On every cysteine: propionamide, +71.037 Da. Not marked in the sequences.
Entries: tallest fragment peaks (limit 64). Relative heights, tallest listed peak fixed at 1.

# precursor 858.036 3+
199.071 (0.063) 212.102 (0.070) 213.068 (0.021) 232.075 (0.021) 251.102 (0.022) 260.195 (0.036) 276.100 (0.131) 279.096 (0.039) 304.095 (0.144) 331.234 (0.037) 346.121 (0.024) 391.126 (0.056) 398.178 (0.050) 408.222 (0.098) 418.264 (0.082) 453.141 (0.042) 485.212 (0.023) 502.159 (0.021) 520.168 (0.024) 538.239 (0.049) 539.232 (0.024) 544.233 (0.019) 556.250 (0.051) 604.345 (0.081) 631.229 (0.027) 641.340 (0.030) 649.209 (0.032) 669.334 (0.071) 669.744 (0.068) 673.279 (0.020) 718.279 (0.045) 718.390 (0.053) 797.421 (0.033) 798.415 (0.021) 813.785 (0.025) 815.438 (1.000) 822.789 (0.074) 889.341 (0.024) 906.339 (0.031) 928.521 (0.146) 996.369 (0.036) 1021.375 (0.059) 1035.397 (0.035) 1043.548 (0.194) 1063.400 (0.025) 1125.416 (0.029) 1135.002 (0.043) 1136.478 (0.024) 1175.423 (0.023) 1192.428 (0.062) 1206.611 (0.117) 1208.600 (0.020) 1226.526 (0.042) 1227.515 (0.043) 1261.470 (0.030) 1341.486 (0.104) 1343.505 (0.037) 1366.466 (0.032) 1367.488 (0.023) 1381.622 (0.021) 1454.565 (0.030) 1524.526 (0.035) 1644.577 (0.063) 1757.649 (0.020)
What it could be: {"CESEEKEDGGGCYDIPNWSALK": "99%"}
Modified residues: only the fixed ones; Elemental formula: C108H162N28O41S2; Share of listed intensity explained: 76%; Backbone bonds with an ion: 16 of 21; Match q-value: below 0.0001; Protein's organism: Homo sapiens; Neutral mass: 2571.086 Da; Order not shown by the fragments: C1-E2, K6-E7, L21-K22
Annotated peaks: 212.102 -> internal PN; 232.075 -> internal GC; 251.102 -> internal YD-CO; 260.195 -> y2; 276.100 -> a2; 279.096 -> internal YD; 304.095 -> b2; 331.234 -> y3; 346.121 -> internal ESE; 391.126 -> b3; 398.178 -> internal PNW; 408.222 -> y7^2; 418.264 -> y4; 453.141 -> internal CYD; 485.212 -> internal PNWS; 502.159 -> b4-H2O; 520.168 -> b4; 556.250 -> internal PNWSA; 604.345 -> y5; 649.209 -> b5; 669.334 -> internal PNWSAL; 718.390 -> y6; 797.421 -> y7-H2O; 798.415 -> y7-NH3; 813.785 -> b14-H2O^2; 815.438 -> y7; 822.789 -> b14^2; 906.339 -> b7; 928.521 -> y8; 1021.375 -> b8; 1043.548 -> y9; 1135.002 -> y20^2; 1192.428 -> b11; 1206.611 -> y10; 1644.577 -> b14; 1757.649 -> b15

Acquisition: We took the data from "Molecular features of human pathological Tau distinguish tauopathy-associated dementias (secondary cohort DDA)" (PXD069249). Biological source: Homo sapiens. Pathological Tau was isolated from post-mortem brain tissue of people with different tauopathies to find disease-specific molecular features. This subset compares progressive supranuclear palsy, corticobasal degeneration and Pick's disease in one brain region (Brodmann area 39). The sample: material: brain tissue, Brodmann area 39; extract: sarkosyl-insoluble fraction; clinical group: Pick's disease. The enzyme used for digestion was trypsin. Setup: Q Exactive HF, HCD.